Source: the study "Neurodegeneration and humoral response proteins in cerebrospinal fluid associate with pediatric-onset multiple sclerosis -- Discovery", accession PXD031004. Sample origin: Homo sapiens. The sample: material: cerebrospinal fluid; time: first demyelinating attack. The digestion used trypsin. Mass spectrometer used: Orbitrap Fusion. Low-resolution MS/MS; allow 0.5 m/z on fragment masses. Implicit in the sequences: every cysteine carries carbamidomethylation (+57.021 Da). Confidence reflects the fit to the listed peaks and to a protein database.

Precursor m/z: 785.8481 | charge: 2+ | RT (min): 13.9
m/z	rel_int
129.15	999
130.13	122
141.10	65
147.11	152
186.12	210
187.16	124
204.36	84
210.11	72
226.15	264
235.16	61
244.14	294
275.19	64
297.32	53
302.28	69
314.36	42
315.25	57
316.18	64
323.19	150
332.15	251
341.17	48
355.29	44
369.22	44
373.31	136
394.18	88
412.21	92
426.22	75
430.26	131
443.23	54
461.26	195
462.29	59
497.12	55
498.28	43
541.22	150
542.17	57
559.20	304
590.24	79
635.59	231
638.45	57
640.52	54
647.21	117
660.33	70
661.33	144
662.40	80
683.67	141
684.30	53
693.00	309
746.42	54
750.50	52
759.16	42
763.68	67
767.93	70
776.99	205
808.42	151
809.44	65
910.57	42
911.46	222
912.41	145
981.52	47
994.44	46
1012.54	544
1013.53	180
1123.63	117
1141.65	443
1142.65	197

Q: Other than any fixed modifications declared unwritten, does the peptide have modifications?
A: None to report.

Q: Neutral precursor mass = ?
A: 1569.682 Da; that is (m/z − 1.00728) times 2.

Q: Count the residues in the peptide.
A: It has 13 residues.

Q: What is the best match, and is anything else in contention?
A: VDSDCEGFVTWQK, 98%

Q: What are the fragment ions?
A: 129.15 = y_1-H2O, 147.11 = y_1, 275.19 = y_2, 302.28 = b_3, 443.23 = y_3-H2O, 461.26 = y_3, 462.29 = y_3 isotope, 559.20 = b_5-H2O, 635.59 = y_10^2, 661.33 = y_5, 662.40 = y_5 isotope, 776.99 = prec-H2O^2, 808.42 = y_6, 809.44 = y_6 isotope, 994.44 = y_8

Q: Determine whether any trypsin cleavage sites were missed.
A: None were missed.

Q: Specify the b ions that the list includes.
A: b3.